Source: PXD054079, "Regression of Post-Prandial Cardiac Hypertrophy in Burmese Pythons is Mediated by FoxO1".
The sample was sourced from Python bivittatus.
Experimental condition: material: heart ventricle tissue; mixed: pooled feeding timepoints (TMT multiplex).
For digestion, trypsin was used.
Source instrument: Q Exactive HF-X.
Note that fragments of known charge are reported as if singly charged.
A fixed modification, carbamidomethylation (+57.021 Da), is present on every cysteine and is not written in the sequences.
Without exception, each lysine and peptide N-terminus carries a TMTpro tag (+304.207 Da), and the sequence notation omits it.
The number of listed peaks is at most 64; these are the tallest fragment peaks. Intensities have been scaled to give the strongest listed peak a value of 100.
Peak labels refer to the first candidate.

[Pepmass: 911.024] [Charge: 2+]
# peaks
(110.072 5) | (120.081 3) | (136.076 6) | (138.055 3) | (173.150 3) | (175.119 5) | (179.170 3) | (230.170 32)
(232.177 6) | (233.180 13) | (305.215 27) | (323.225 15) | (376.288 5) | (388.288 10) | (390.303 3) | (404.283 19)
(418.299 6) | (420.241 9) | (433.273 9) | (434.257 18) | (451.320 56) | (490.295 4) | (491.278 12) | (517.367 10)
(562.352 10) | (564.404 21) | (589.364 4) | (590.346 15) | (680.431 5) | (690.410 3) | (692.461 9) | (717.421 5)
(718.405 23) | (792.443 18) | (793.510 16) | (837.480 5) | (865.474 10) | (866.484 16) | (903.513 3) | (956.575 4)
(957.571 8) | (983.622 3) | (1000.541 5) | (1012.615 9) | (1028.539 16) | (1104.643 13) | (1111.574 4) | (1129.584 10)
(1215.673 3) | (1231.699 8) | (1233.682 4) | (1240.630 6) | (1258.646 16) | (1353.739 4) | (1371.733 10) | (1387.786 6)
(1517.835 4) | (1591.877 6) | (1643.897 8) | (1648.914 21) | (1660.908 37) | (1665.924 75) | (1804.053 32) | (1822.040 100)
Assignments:
mz,ion
451.320,y1 +K
564.404,y2 +L
692.461,y3 +Q
793.510,y4 +T
956.575,y5 +Y
1231.699,y7 +QF
1387.786,y9 +GV
434.257,b1 +Q(deam)
491.278,b2 +G
590.346,b3 +V
718.405,b4 +Q
865.474,b5 +F
1028.539,b6 +Y
1129.584,b7 +T
1111.574,b7-H2O
562.352,a3
690.410,a4
837.480,a5
1000.541,a6
120.081,imm. F
136.076,imm. Y
305.215,whole tag
Matches:
1. Q(deam)GVQFYTQLK (99%)
Formula: C72[13C]14H135N15[15N]4O23
Calculated mass: 1820.0329 Da
Bond coverage: 9 of 9
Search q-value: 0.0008
Species: Python bivittatus
Measured neutral mass: 1820.033 Da